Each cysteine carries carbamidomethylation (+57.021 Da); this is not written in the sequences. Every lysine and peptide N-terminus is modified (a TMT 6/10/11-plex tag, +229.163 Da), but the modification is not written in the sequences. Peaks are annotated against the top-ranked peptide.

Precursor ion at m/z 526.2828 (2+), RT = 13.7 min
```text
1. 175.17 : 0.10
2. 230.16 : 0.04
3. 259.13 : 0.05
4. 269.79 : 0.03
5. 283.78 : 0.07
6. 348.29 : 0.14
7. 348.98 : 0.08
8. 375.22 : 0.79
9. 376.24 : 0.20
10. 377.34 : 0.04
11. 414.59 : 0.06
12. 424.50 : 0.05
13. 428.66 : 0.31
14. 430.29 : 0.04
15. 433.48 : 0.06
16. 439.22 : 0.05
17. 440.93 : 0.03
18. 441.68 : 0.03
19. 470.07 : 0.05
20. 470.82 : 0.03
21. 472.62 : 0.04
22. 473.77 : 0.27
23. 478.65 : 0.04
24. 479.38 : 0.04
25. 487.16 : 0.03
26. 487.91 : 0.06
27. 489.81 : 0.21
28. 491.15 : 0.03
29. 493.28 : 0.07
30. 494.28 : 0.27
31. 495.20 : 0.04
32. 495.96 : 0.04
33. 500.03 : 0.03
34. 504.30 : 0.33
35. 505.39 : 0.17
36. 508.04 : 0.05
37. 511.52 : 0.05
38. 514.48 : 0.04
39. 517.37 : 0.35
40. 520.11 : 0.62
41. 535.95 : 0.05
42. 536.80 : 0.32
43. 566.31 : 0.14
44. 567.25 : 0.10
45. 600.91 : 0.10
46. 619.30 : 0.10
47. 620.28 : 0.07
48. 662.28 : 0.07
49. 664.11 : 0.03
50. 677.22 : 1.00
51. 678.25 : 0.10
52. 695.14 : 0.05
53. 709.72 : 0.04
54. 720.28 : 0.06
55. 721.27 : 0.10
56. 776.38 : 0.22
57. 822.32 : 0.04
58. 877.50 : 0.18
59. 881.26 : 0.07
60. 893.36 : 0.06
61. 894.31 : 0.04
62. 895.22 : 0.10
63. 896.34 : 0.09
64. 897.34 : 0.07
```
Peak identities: 175.17: y1, 375.22: y3, 677.22: b5, 776.38: b6, 877.50: b7, 517.37: precursor-H2O^2+, 376.24: y3 13C, 678.25: b5 13C
Top hit: GTSSDVTR 0.95
Mods: only the fixed ones; Theoretical neutral mass: 1050.5508 Da; Error: +0.2 ppm; Matched intensity: 36%; Protein match: Two pore calcium channel protein 1 (Tpcn1, Q9EQJ0); Order not shown by the fragments: G1-D5

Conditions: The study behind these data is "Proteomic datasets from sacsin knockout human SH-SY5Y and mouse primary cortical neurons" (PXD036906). Organism of origin: Mus musculus. Enzymatic digestion was performed using trypsin. For these spectra the fragmentation method was CID. Fragment masses are of low resolution, good to about 0.5 m/z.